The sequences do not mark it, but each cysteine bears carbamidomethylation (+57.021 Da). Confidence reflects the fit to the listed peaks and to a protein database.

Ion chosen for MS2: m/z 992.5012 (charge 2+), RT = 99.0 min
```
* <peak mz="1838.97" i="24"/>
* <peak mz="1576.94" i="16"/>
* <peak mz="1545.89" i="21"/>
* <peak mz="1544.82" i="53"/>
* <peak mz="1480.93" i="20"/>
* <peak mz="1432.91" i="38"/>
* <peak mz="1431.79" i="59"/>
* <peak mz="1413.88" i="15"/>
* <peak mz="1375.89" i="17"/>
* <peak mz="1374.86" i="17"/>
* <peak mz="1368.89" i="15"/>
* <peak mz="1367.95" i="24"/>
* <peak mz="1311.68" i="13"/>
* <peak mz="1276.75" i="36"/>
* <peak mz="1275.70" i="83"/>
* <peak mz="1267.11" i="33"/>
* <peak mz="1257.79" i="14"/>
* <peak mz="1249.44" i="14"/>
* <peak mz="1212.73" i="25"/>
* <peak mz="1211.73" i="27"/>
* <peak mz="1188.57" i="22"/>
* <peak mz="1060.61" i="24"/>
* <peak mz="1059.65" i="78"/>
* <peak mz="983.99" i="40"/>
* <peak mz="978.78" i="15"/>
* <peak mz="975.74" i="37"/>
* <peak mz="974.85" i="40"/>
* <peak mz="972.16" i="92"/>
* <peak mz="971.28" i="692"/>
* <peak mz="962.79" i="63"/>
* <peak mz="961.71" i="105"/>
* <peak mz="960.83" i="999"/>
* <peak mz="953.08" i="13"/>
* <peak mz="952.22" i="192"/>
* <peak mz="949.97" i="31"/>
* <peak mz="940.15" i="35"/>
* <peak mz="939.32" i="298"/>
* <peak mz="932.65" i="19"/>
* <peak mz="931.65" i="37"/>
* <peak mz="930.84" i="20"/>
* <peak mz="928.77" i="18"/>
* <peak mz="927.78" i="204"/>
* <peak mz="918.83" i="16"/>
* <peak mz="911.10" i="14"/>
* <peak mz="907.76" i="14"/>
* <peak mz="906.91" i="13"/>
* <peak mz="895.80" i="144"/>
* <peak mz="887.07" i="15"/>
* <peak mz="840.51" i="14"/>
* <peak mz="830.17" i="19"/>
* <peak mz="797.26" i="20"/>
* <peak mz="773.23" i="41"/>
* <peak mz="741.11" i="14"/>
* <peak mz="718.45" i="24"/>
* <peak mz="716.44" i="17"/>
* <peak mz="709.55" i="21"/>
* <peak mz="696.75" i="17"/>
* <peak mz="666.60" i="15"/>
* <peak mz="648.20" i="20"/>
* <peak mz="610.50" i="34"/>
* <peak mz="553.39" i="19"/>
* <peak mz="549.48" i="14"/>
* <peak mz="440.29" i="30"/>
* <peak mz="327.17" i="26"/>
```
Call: (carb)-SPVILGVSEGAGRYM(ox)GGFK (probable)
Formula: C87H138N24O27S | Calculated mass: 1982.9884 Da | Precursor mass error: -0.3 ppm | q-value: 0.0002 | Protein: Probable fructose-bisphosphate aldolase (fbaA, P13243) | Location: 43-61 | Observed mass: 1982.988 Da | Order not shown by the fragments: P2-V3, G10-A11, G12-R13, Y14-M15, G16-K19
What each peak is:
```
* <peak mz="1838.97" i="24"/> (?)
* <peak mz="1576.94" i="16"/> (b15)
* <peak mz="1545.89" i="21"/> (y15 13C)
* <peak mz="1544.82" i="53"/> (y15)
* <peak mz="1480.93" i="20"/> (?)
* <peak mz="1432.91" i="38"/> (y14 13C)
* <peak mz="1431.79" i="59"/> (y14)
* <peak mz="1413.88" i="15"/> (?)
* <peak mz="1375.89" i="17"/> (?)
* <peak mz="1374.86" i="17"/> (?)
* <peak mz="1368.89" i="15"/> (?)
* <peak mz="1367.95" i="24"/> (?)
* <peak mz="1311.68" i="13"/> (?)
* <peak mz="1276.75" i="36"/> (y12 13C)
* <peak mz="1275.70" i="83"/> (y12)
* <peak mz="1267.11" i="33"/> (?)
* <peak mz="1257.79" i="14"/> (?)
* <peak mz="1249.44" i="14"/> (?)
* <peak mz="1212.73" i="25"/> (?)
* <peak mz="1211.73" i="27"/> (?)
* <peak mz="1188.57" i="22"/> (y11)
* <peak mz="1060.61" i="24"/> (y10 13C)
* <peak mz="1059.65" i="78"/> (y10)
* <peak mz="983.99" i="40"/> (?)
* <peak mz="978.78" i="15"/> (?)
* <peak mz="975.74" i="37"/> (?)
* <peak mz="974.85" i="40"/> (?)
* <peak mz="972.16" i="92"/> (?)
* <peak mz="971.28" i="692"/> (?)
* <peak mz="962.79" i="63"/> (?)
* <peak mz="961.71" i="105"/> (?)
* <peak mz="960.83" i="999"/> (?)
* <peak mz="953.08" i="13"/> (?)
* <peak mz="952.22" i="192"/> (?)
* <peak mz="949.97" i="31"/> (?)
* <peak mz="940.15" i="35"/> (?)
* <peak mz="939.32" i="298"/> (?)
* <peak mz="932.65" i="19"/> (y8 13C)
* <peak mz="931.65" i="37"/> (y8)
* <peak mz="930.84" i="20"/> (?)
* <peak mz="928.77" i="18"/> (?)
* <peak mz="927.78" i="204"/> (y18(2+))
* <peak mz="918.83" i="16"/> (?)
* <peak mz="911.10" i="14"/> (?)
* <peak mz="907.76" i="14"/> (?)
* <peak mz="906.91" i="13"/> (?)
* <peak mz="895.80" i="144"/> (?)
* <peak mz="887.07" i="15"/> (?)
* <peak mz="840.51" i="14"/> (?)
* <peak mz="830.17" i="19"/> (?)
* <peak mz="797.26" i="20"/> (?)
* <peak mz="773.23" i="41"/> (y15(2+))
* <peak mz="741.11" i="14"/> (?)
* <peak mz="718.45" i="24"/> (y6)
* <peak mz="716.44" i="17"/> (?)
* <peak mz="709.55" i="21"/> (b7)
* <peak mz="696.75" i="17"/> (?)
* <peak mz="666.60" i="15"/> (?)
* <peak mz="648.20" i="20"/> (?)
* <peak mz="610.50" i="34"/> (b6)
* <peak mz="553.39" i="19"/> (?)
* <peak mz="549.48" i="14"/> (?)
* <peak mz="440.29" i="30"/> (b4)
* <peak mz="327.17" i="26"/> (b3)
```

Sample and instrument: The material is from Bacillus subtilis subsp. subtilis str. 168. Experimental condition: strain: 168 trp+; material: cells; extract: Lys-C digest; method: LTQ Orbitrap Elite, CID. Note that fragmentation was by CID. Expect fragment mass errors of up to 0.5 m/z.